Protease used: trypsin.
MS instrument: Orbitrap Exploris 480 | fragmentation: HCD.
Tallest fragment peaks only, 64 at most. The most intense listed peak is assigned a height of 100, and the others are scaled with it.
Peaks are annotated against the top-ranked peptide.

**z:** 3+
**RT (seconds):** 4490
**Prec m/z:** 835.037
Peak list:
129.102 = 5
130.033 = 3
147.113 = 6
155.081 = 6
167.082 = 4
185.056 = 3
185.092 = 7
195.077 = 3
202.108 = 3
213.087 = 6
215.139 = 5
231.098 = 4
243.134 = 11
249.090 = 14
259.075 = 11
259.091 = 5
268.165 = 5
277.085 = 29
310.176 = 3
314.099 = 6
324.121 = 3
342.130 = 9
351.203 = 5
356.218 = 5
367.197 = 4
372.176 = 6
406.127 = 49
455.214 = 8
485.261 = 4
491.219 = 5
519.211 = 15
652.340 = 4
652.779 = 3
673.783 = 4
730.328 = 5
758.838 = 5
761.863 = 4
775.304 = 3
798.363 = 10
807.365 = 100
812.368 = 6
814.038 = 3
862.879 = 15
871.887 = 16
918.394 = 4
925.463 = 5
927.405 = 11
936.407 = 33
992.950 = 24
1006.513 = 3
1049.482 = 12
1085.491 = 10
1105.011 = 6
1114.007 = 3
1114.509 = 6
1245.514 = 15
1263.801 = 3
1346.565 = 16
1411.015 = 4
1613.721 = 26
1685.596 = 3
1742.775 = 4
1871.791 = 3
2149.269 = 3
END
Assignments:
147.11 → y1 +K
310.18 → y2 +Y
367.20 → y3 +G
652.34 → y5 +RE
812.37 → y6 +C(+57.02)
925.46 → y7 +I
1085.49 → y8 +C(+57.02)
1245.51 → y9 +C(+57.02)
1346.57 → y10 +T
673.78 → y10++
730.33 → y11++ +L
758.84 → y12++ +G
1613.72 → y13 +P
807.37 → y13++
1742.78 → y14 +E
871.89 → y14++
1871.79 → y15 +E
936.41 → y15++
992.95 → y16++ +I
1049.48 → y17++ +L
1114.01 → y18++ +E
277.09 → b2 +M(+15.99)E
406.13 → b3 +E
519.21 → b4 +L
129.10 → y1-H2O
798.36 → y13-H2O++
862.88 → y14-H2O++
927.41 → y15-H2O++
1105.01 → y18-H2O++
213.09 → b2-CH4SO
259.08 → b2-H2O
342.13 → b3-CH4SO
455.21 → b4-CH4SO
249.09 → a2
491.22 → a4
155.08 → int PG
215.14 → int LT
231.10 → int EE-CO
243.13 → int EL
259.09 → int EE
268.17 → int PGL
356.22 → int ELI
372.18 → int EEL
485.26 → int EELI
1114.51 → y18++ iso1
What it could be:
#1 M(+15.99)EELIEEPGLTC(+57.02)C(+57.02)IC(+57.02)REGYK (0.99)
Calculated mass: 2502.0899 Da
Share of listed intensity explained: 89%
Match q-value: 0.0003
Measured neutral mass: 2502.089 Da
Specificity: one end was not made by the enzyme
Order taken from the database: M1-E2, R16-E17